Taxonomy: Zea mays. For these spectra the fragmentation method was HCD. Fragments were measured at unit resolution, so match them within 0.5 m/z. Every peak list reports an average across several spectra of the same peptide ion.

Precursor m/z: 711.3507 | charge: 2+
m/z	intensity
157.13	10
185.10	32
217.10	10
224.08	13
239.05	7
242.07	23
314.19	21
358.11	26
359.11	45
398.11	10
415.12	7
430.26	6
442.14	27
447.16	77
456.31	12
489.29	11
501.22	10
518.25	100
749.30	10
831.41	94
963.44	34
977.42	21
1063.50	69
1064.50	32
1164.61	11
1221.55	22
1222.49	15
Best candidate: EAGTTMDVVAAQTK - very likely
Molecular formula: C58H100N16O23S | Monoisotopic mass: 1420.6868 Da | Backbone bonds with an ion: 6 of 13 | Stretches of unproven order: E1-A2, T5-M6, D7-V9, A11-K14
Assigned peaks:
447.16 y4
518.25 y5
831.41 y8
1063.50 y10
1164.61 y11
1221.55 y12
359.11 b4
358.11 y3-H2O
430.26 y4-NH3
501.22 y5-NH3
442.14 b5-H2O
1064.50 y10 M+1
1222.49 y12 M+1